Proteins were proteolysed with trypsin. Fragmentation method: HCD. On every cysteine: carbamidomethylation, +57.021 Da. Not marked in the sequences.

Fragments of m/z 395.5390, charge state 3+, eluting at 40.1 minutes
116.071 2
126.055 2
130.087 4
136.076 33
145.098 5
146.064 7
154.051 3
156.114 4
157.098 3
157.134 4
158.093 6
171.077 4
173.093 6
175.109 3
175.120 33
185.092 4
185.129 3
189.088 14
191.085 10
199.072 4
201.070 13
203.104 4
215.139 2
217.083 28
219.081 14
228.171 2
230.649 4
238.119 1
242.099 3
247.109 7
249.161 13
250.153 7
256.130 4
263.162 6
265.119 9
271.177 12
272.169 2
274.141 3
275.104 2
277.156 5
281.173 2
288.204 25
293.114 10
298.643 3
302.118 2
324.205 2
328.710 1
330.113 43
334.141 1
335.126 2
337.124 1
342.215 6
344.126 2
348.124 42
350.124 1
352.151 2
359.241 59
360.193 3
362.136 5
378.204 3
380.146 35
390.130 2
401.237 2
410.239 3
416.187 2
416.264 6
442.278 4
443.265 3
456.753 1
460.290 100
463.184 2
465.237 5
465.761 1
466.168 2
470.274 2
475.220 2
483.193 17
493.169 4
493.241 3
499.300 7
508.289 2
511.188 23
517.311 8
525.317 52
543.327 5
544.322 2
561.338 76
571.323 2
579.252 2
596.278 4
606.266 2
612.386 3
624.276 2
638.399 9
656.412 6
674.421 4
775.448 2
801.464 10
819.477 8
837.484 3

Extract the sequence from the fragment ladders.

The precursor at m/z 395.5390 with charge 3+ has a neutral mass of 1183.595 Da.

The y series is read from the C-terminus and starts from water plus a proton (19.018):
y1 175.120: +156.102 = R
y2 288.204: +113.084 = L/I
y3 359.241: +71.037 = A
y4 460.290: +101.049 = T
y5 561.338: +101.048 = T
y6 674.421: +113.083 = L/I
y7 837.484: +163.063 = Y
The gap from the last y ion to the whole peptide (MH+) is 347.12, which corresponds to a gap that this step does not resolve

b series, N-terminal residue first, counted from a proton (1.007):
b2 219.081: +218.074 = perhaps A + M(+15.99), or M + S (order unknown)
b3 348.124: +129.043 = E
b4 511.188: +163.064 = Y
b5 624.276: +113.088 = L/I

What the steps support is [218.074]EYLTTALR; they leave the rest open. L stands for leucine or isoleucine, which have the same mass.

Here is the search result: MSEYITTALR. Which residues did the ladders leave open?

MS weighs 218.073, for the gap of 218.074.
The whole peptide comes to 1183.591 Da, against 1183.595 measured.

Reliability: high, 99%
Peak assignments:
136.08,imm(Y)
145.10,TA-CO internal
157.13,AL-CO internal
158.09,y1-NH3
173.09,TA internal
175.11,TT-CO internal
175.12,y1
185.09,TT-H2O internal
185.13,AL internal
189.09,SE-CO internal
191.09,a2
199.07,SE-H2O internal
201.07,b2-H2O
203.10,TT internal
215.14,IT internal
217.08,SE internal
219.08,b2
230.65,y4 2+
249.16,YI-CO internal
256.13,TTA-H2O internal
265.12,EY-CO internal
271.18,y2-NH3
272.17,y5-H2O 2+
274.14,TTA internal
275.10,EY-H2O internal
277.16,YI internal
281.17,y5 2+
288.20,y2
293.11,EY internal
328.71,y6-H2O 2+
330.11,b3-H2O
342.22,y3-NH3
348.12,b3
359.24,y3
360.19,YIT-H2O internal
362.14,SEY-H2O internal
378.20,YIT internal
380.15,SEY internal
410.24,y7-H2O 2+
442.28,y4-H2O
443.27,y4-NH3
460.29,y4
483.19,a4
511.19,b4
543.33,y5-H2O
561.34,y5
596.28,a5
606.27,b5-H2O
624.28,b5
656.41,y6-H2O
674.42,y6
819.48,y7-H2O
837.48,y7